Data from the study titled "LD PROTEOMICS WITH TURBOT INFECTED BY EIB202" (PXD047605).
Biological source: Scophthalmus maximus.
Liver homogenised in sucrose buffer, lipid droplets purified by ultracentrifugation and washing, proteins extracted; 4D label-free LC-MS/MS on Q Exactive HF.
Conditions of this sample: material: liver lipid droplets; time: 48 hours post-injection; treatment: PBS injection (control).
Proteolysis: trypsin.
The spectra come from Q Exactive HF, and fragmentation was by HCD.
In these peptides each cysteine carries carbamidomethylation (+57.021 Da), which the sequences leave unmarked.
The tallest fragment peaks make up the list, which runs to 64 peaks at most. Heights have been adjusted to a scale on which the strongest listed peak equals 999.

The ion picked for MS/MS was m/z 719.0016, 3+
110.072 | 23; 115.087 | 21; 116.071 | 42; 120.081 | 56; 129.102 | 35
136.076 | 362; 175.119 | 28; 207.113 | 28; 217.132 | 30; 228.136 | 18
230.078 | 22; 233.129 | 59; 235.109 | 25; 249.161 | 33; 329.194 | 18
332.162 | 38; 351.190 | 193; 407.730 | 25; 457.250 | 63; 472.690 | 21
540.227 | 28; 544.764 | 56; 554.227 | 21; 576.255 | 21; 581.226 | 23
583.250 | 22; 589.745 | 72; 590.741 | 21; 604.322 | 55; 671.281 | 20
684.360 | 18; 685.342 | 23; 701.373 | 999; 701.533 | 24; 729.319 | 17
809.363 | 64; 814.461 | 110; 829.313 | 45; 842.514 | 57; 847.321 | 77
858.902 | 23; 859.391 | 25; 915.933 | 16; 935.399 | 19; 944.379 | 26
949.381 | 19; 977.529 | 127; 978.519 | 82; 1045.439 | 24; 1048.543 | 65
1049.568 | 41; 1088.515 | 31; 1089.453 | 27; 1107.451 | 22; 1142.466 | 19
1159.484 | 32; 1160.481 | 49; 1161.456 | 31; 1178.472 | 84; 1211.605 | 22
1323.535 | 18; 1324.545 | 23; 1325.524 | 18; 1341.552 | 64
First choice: ENKDNMDPYAYLPFGAGPR
Estimated confidence: 99%
Chemical formula: C96H139N25O30S
Theoretical neutral mass: 2153.9840 Da
Precursor mass error: -0.5 ppm
Explained intensity: 74%
Backbone bonds with an ion: 10 of 18
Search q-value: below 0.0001
Precursor neutral mass: 2153.983 Da
Order taken from the database: E1-D7, G15-A16, G17-P18
Fragment matches:
110.072 | 23 "unassigned"; 115.087 | 21 "unassigned"; 116.071 | 42 "unassigned"; 120.081 | 56 "imm. F"; 129.102 | 35 "unassigned"
136.076 | 362 "imm. Y"; 175.119 | 28 "y_1"; 207.113 | 28 "unassigned"; 217.132 | 30 "unassigned"; 228.136 | 18 "unassigned"
230.078 | 22 "internal-DN"; 233.129 | 59 "unassigned"; 235.109 | 25 "b_4-H2O++"; 249.161 | 33 "unassigned"; 329.194 | 18 "y_3"
332.162 | 38 "internal-PYA"; 351.190 | 193 "y_7++"; 407.730 | 25 "y_8++"; 457.250 | 63 "y_5"; 472.690 | 21 "b_8++"
540.227 | 28 "unassigned"; 544.764 | 56 "unassigned"; 554.227 | 21 "b_9++"; 576.255 | 21 "unassigned"; 581.226 | 23 "b_10-NH3++"
583.250 | 22 "b_5-H2O"; 589.745 | 72 "b_10++"; 590.741 | 21 "unassigned"; 604.322 | 55 "y_6"; 671.281 | 20 "b_11++"
684.360 | 18 "unassigned"; 685.342 | 23 "unassigned"; 701.373 | 999 "y_7"; 701.533 | 24 "unassigned"; 729.319 | 17 "unassigned"
809.363 | 64 "unassigned"; 814.461 | 110 "y_8"; 829.313 | 45 "b_7-H2O"; 842.514 | 57 "unassigned"; 847.321 | 77 "b_7"
858.902 | 23 "unassigned"; 859.391 | 25 "unassigned"; 915.933 | 16 "unassigned"; 935.399 | 19 "unassigned"; 944.379 | 26 "b_8"
949.381 | 19 "unassigned"; 977.529 | 127 "y_9"; 978.519 | 82 "unassigned"; 1045.439 | 24 "unassigned"; 1048.543 | 65 "y_10"
1049.568 | 41 "unassigned"; 1088.515 | 31 "unassigned"; 1089.453 | 27 "unassigned"; 1107.451 | 22 "b_9"; 1142.466 | 19 "unassigned"
1159.484 | 32 "unassigned"; 1160.481 | 49 "b_10-H2O"; 1161.456 | 31 "b_10-NH3"; 1178.472 | 84 "b_10"; 1211.605 | 22 "y_11"
1323.535 | 18 "b_11-H2O"; 1324.545 | 23 "b_11-H2O M+1"; 1325.524 | 18 "unassigned"; 1341.552 | 64 "b_11"